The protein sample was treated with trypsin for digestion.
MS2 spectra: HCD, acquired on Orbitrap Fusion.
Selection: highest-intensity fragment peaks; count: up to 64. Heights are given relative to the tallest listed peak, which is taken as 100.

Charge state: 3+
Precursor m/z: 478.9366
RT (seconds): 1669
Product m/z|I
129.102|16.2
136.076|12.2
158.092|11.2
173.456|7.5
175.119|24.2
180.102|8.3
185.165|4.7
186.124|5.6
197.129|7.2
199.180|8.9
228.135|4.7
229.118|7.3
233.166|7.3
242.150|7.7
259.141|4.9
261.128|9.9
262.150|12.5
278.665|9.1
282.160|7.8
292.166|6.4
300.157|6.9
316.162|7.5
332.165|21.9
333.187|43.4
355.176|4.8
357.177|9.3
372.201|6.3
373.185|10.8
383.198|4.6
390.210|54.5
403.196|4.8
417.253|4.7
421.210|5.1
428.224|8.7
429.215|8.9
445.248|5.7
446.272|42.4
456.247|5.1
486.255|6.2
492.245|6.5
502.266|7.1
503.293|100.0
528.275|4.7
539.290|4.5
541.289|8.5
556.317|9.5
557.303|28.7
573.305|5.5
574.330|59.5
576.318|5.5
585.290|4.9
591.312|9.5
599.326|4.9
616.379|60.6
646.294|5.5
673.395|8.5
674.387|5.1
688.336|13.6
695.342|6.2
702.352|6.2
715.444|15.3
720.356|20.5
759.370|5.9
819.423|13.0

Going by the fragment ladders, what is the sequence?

The precursor's neutral mass is 1433.788 Da, given m/z 478.9366 and charge 3+.

y ions: C-terminus first, starting mass water plus a proton (19.018):
y1 175.119: +156.101 = R
y2 262.150: +87.031 = S
y3 390.210: +128.060 = Q
y4 503.293: +113.083 = L/I
y5 616.379: +113.086 = L/I
y6 715.444: +99.065 = V
The gap from the last y ion to the whole peptide (MH+) is 719.35, which corresponds to a gap (residues unknown)

Stepping through the b ions from the N-terminus, beginning from a proton (1.007):
b2 292.166: +291.159 = a mass that would fit K + Y
b3 421.210: +129.044 = E
b4 492.245: +71.035 = A
b5 591.312: +99.067 = V
b6 720.356: +129.044 = E
b7 819.423: +99.067 = V

So far the sequence reads (291.159 Da)EAVEVLLQSR, with masses in place of the unread parts. L = Leu or Ile.

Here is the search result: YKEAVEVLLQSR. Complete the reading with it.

Gap 291.159 -> YK (291.158)
The peptide's calculated mass is 1433.788 Da.

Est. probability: 99%
Fragment matches: 175.119 -> y1 +R | 262.150 -> y2 +S | 390.210 -> y3 +Q | 503.293 -> y4 +L | 616.379 -> y5 +L | 715.444 -> y6 +V | 292.166 -> b2 +YK | 421.210 -> b3 +E | 492.245 -> b4 +A | 591.312 -> b5 +V | 720.356 -> b6 +E | 819.423 -> b7 +V | 158.092 -> y1-NH3 | 372.201 -> y3-H2O | 373.185 -> y3-NH3 | 403.196 -> b3-H2O | 573.305 -> b5-H2O | 702.352 -> b6-H2O | 229.118 -> internal-VE | 242.150 -> internal-LQ | 300.157 -> internal-EAV | 136.076 -> Imm-Y